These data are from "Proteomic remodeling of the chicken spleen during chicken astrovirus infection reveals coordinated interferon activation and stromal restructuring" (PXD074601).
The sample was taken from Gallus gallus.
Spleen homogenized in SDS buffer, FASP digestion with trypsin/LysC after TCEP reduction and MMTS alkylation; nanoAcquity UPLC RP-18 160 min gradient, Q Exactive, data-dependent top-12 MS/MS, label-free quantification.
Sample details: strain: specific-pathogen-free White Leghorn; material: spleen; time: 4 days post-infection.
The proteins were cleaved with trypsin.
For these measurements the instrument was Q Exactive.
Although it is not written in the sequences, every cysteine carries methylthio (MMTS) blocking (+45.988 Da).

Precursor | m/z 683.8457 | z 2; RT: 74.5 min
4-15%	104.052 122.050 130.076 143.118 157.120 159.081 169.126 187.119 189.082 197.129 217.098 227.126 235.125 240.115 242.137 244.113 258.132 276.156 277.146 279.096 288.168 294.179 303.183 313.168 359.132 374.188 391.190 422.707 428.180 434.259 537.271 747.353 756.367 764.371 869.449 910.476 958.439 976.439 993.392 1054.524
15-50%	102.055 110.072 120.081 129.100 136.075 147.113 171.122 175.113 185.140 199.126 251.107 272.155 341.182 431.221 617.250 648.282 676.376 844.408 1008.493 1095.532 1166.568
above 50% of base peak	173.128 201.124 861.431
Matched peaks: {"immonium F": 120.081, "y1": 147.113, "a2": 173.128, "b2": 201.124, "b4-H2O": 341.182, "y8-NH3²⁺": 422.707, "int PSQD": 428.180, "y8²⁺": 431.221, "y4": 434.259, "y7-NH3": 747.353, "y7": 764.371, "y8-NH3": 844.408, "y8": 861.431, "y9": 1008.493, "y10": 1095.532, "y11": 1166.568}
Proposed peptide: SLASFPSQDSLSK (firm)
PTMs: none | Elemental formula: C59H95N15O22 | Theoretical neutral mass: 1365.6776 Da | Cleavages seen: 7 of 12 | Observed mass: 1365.677 Da